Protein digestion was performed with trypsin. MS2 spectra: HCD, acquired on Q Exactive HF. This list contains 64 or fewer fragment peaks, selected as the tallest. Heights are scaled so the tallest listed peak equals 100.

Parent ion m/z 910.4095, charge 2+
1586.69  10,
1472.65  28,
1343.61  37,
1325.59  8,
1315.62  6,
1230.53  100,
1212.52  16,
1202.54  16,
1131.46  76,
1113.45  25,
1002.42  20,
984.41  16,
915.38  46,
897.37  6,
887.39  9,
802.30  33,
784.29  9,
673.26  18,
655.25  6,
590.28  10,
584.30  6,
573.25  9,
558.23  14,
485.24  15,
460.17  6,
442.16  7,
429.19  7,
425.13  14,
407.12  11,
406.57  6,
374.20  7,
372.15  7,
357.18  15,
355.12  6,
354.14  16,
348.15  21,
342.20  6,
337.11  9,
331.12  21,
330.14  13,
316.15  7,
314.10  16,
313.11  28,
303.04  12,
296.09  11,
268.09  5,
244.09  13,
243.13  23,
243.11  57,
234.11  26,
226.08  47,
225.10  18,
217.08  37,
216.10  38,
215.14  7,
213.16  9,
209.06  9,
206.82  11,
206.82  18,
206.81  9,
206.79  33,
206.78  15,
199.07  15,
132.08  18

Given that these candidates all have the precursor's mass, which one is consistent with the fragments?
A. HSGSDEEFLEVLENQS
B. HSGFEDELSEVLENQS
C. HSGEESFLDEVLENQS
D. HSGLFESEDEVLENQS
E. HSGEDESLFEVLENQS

B
b and y ions with a match: 10 for A, 15 for B, 11 for C, 11 for D and 10 for E.

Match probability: 99%
Fragment assignments:
213.16: int(VL)
215.14: int(EL-CO)
216.10: y_2-H2O
217.08: y_2-NH3
225.10: b_2
226.08: int(EN-H2O)
234.11: y_2
243.11: int(NQ)
243.13: int(EL)
244.09: int(EN)
316.15: int(SEV)
330.14: y_3-H2O
331.12: y_3-NH3
342.20: int(EVL)
348.15: y_3
354.14: int(ENQ-H2O)
357.18: int(LEN)
372.15: int(ENQ)
429.19: b_4
460.17: y_4-NH3
485.24: int(LENQ)
558.23: b_5
573.25: y_5-NH3
590.28: y_5
655.25: b_6-H2O
673.26: b_6
784.29: b_7-H2O
802.30: b_7
887.39: a_8
897.37: b_8-H2O
915.38: b_8
984.41: b_9-H2O
1002.42: b_9
1113.45: b_10-H2O
1131.46: b_10
1202.54: a_11
1212.52: b_11-H2O
1230.53: b_11
1315.62: a_12
1325.59: b_12-H2O
1343.61: b_12
1472.65: b_13
1586.69: b_14